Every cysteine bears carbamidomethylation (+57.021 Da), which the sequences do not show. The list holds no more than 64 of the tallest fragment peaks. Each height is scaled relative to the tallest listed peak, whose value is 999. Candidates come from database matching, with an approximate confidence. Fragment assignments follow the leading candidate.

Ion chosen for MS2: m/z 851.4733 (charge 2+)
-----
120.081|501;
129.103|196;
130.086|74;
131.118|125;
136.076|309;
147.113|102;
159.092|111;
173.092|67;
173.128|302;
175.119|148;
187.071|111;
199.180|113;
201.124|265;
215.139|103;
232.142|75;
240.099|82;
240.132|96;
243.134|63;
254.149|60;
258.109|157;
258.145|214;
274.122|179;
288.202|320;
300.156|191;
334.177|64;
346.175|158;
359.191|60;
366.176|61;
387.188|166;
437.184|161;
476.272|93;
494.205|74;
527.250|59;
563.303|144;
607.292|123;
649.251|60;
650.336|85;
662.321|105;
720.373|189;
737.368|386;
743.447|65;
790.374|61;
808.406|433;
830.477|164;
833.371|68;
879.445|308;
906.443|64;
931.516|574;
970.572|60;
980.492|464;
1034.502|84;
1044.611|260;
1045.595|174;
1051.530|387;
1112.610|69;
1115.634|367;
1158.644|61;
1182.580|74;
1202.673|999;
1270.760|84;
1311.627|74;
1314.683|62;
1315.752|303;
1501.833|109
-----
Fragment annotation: 173.128: a2, 175.119: y1, 201.124: b2, 240.132: b3-H2O, 258.145: b3, 288.202: y2, 300.156: int LGE, 359.191: a4, 387.188: b4, 743.447: y6, 830.477: y7, 931.516: y8, 1044.611: y9, 1115.634: y10, 1202.673: y11, 1315.752: y12, 1501.833: y14
Top candidate: SLGEISALTSK[Formyl]LADLR, 90%
Modifications: formylation on K11; Mass error: +0.7 ppm; Cleavages seen: 11 of 15; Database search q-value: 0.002; From protein: Vinculin (VCL, P18206); Species: Homo sapiens; Order not shown by the fragments: S1-L2, K11-D14

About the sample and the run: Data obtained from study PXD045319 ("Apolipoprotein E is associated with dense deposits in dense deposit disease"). Sample from Homo sapiens. FFPE kidney sections; glomeruli laser-microdissected, heat-extracted in Tris/zwittergent, reduced (TCEP), alkylated, trypsin/LysC digested; nanoLC C18 80-min gradient, DDA on Orbitrap Exploris 480 or Q Exactive HF. Recorded for this sample: material: laser-microdissected glomeruli (FFPE kidney biopsy). Digested with trypsin.